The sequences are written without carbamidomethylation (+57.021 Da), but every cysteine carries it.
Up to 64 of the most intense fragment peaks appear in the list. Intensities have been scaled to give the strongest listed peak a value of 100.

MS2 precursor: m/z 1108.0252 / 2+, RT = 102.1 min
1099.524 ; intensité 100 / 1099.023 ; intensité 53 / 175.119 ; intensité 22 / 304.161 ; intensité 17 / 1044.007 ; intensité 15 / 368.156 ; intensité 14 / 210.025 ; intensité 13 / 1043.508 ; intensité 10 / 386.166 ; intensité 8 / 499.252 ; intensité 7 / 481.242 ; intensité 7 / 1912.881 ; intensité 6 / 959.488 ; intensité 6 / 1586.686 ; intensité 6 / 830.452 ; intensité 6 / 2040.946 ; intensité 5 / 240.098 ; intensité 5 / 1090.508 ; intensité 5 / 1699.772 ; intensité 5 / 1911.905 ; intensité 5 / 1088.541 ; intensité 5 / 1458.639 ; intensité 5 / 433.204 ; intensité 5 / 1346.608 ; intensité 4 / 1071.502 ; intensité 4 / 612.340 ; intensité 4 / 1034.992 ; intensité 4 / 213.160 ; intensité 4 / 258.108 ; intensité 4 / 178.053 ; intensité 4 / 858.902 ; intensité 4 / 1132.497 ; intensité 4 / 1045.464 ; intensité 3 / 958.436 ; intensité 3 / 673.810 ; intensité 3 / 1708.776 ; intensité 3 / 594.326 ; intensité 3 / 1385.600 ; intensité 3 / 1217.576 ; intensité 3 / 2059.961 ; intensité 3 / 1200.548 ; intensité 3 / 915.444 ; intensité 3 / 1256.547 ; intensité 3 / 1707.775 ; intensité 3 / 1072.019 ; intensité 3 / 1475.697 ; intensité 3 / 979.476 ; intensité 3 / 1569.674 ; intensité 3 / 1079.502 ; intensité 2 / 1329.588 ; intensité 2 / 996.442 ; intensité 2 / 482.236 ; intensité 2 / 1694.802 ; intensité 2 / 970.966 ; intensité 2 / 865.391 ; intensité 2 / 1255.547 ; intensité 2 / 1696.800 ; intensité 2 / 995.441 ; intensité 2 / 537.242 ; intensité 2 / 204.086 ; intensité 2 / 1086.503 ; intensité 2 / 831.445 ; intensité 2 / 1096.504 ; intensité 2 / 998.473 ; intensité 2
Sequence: EQQLLQEEEEELQREER
Confidence: high
Modified residues: none
Elemental formula: C90H147N27O38
Share of listed intensity explained: 80%
Bond coverage: 13 of 16
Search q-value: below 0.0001
Source protein: Trichohyalin (TCHH, Q07283)
Protein's organism: Homo sapiens
Neutral mass: 2214.036 Da
Ion assignments: 175.119 -> y(1); 304.161 -> y(2); 433.204 -> y(3); 830.452 -> y(6); 959.488 -> y(7); 1088.541 -> y(8); 1217.576 -> y(9); 1346.608 -> y(10); 673.810 -> y(10)²⁺; 858.902 -> y(13)²⁺; 915.444 -> y(14)²⁺; 979.476 -> y(15)²⁺; 1043.508 -> y(16)²⁺; 258.108 -> b(2); 386.166 -> b(3); 499.252 -> b(4); 612.340 -> b(5); 998.473 -> b(8); 1256.547 -> b(10); 1385.600 -> b(11); 1911.905 -> b(15); 2040.946 -> b(16); 1071.502 -> y(8)-NH3; 1200.548 -> y(9)-NH3; 1329.588 -> y(10)-NH3; 1458.639 -> y(11)-NH3; 1586.686 -> y(12)-NH3; 1699.772 -> y(13)-NH3; 970.966 -> y(15)-NH3²⁺; 1034.992 -> y(16)-NH3²⁺; 240.098 -> b(2)-H2O; 368.156 -> b(3)-H2O; 481.242 -> b(4)-H2O; 594.326 -> b(5)-H2O; 1099.023 -> p-H2O²⁺; 1099.524 -> p-NH3²⁺; 1044.007 -> y(16)²⁺ iso1

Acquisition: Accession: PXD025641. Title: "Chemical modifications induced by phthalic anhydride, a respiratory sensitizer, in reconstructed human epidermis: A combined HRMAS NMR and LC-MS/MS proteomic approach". Source organism: Homo sapiens. Sample details: material: reconstructed human epidermis. enzyme=trypsin. MS used: Q Exactive HF.